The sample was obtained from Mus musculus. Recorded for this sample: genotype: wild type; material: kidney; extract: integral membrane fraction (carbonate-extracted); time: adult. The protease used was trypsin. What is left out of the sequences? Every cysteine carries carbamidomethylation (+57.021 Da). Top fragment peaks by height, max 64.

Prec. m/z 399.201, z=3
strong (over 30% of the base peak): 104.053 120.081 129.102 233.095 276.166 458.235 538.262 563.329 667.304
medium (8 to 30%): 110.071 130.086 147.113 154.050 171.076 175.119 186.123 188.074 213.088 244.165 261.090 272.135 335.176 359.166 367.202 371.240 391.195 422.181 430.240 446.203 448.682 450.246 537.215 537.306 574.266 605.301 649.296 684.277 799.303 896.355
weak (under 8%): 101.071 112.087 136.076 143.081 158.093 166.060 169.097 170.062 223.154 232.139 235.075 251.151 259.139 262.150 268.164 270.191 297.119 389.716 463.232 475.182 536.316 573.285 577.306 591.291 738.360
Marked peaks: y1 +K 147.113; y3 +GM 335.176; y4 +Q 463.232; y5 +Q 591.291; y6 +F 738.360; b2 +RN[+0.9840] 272.135; b3 +S 359.166; b4 +V 458.235; b5 +F 605.301; y1-H2O 129.102; y1-NH3 130.086; y4-NH3 446.203; y5-NH3 574.266; a4 430.240; a5 577.306; immonium Q 101.071; immonium M 104.053; immonium R-NH3 112.087; immonium F 120.081
Assignment: RN[+0.9840]SVFQQGMK
Probability: 90%
Modifications: deamidation on N2; Formula: C50H82N16O16S; Share of listed intensity explained: 37%; Cleavages seen: 7 of 9; Precursor neutral mass: 1194.581 Da; Order not shown by the fragments: R1-N2, G8-M9